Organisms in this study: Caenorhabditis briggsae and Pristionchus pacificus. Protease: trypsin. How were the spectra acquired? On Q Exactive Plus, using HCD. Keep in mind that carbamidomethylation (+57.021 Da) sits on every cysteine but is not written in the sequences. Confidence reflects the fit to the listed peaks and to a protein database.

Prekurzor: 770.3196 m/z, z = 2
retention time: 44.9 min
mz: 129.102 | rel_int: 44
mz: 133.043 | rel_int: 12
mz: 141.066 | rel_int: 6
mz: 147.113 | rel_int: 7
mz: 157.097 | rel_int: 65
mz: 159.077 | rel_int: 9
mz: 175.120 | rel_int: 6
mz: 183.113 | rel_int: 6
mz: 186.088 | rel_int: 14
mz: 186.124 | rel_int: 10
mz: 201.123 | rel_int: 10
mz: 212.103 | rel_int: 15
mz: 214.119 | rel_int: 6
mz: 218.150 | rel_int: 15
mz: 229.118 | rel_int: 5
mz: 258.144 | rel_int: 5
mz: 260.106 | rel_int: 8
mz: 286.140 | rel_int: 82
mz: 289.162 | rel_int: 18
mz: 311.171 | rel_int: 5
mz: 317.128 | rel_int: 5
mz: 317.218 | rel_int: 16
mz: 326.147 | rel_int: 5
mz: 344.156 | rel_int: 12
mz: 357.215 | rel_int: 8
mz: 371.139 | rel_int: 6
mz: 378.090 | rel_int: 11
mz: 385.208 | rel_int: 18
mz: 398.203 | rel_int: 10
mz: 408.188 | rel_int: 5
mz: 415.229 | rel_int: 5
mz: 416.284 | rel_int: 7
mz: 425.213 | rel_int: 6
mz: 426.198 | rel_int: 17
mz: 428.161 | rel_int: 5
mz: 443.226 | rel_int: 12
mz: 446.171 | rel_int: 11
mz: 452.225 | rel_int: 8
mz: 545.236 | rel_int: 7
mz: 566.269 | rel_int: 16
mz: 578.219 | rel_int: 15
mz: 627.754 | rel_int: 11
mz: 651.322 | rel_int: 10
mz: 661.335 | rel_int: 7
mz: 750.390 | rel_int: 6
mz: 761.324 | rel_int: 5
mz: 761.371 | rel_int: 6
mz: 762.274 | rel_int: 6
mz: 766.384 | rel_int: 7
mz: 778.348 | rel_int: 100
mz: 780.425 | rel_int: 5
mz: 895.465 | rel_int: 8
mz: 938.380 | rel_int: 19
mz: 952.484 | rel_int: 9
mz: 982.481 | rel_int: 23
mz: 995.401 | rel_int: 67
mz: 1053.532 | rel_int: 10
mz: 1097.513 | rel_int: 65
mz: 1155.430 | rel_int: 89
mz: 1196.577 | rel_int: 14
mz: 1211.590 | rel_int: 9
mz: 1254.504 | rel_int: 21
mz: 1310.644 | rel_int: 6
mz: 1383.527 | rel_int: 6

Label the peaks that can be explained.
129.102 → a2
133.043 → imm(C(cam))
157.097 → b2
175.120 → y1
201.123 → internal VE-CO
229.118 → internal VE
258.144 → a3
260.106 → internal VC
286.140 → b3
289.162 → y3
317.128 → internal VCG
357.215 → a4
378.090 → internal CGC
385.208 → b4
446.171 → internal EVCG
452.225 → y4
545.236 → b5
566.269 → y5
578.219 → y10^2+
627.754 → y11^2+
778.348 → y7
938.380 → y8
995.401 → y9
1155.430 → y10
1254.504 → y11

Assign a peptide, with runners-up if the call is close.
GVEVCGCPDNYGGR
Estimated probability: 99%
Further peaks fit a co-eluting peptide: GTANVDSDSNYVVAK (2+, m/z 770.36): y1 147.113, b2 159.077, y2 218.150, y3 317.218, b4 344.156, y4 416.284, b5 443.226, y7 780.425, y9 982.481, y10 1097.513, y11 1196.577